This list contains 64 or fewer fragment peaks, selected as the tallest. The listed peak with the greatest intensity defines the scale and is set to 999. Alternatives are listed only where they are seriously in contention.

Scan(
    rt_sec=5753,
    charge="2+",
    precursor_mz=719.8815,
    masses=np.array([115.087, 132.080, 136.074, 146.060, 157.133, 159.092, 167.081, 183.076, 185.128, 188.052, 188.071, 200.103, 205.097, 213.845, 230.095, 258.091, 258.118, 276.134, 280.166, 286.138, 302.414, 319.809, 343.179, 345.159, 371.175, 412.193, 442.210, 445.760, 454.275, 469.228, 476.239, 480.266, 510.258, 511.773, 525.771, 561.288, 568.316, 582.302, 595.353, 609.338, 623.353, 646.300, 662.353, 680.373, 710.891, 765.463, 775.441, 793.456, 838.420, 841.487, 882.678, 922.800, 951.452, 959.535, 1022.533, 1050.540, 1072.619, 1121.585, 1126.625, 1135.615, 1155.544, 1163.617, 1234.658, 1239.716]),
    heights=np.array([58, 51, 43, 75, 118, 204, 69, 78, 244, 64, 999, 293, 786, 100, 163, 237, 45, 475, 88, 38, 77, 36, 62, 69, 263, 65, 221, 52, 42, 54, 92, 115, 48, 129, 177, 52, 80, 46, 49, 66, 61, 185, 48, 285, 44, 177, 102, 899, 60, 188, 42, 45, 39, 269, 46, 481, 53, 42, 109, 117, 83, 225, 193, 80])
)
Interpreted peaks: y1 +W = 205.097; y2 +A = 276.134; y5 +PC[+57.0215]L = 646.300; b2 +LA = 185.128; b6 = 623.353; b7 +G = 680.373; b8 +L = 793.456; b9^2 +P = 445.760; b10 +C[+57.0215] = 1050.540; b10^2 = 525.771; b11 +L = 1163.617; b12 +A = 1234.658; b8-H2O = 775.441; a2 = 157.133; a6 = 595.353; a8 = 765.463; int PC[+57.0215]-CO = 230.095; int PC[+57.0215] = 258.091; int C[+57.0215]LA = 345.159; int LPC[+57.0215] = 371.175; int PC[+57.0215]LA = 442.210; immonium W = 159.092
Assignment: LAVTTHGLPC[+57.0215]LAW
Estimated probability: 99%
Modifications: carbamidomethylation on C10 | Chemical formula: C66H103N17O17S | Backbone bonds with an ion: 8 of 12 | From protein: Prothrombin (F2, P00734) | Location: 225-237 | Measured neutral mass: 1437.748 Da

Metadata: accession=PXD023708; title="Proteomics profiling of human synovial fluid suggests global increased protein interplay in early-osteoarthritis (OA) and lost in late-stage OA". The sample derives from Homo sapiens. Sample details: material: synovial fluid; clinical group: knee osteoarthritis. Cleavage enzyme: trypsin. The peptide ions were fragmented by HCD; the mass spectrometer was Q Exactive HF-X.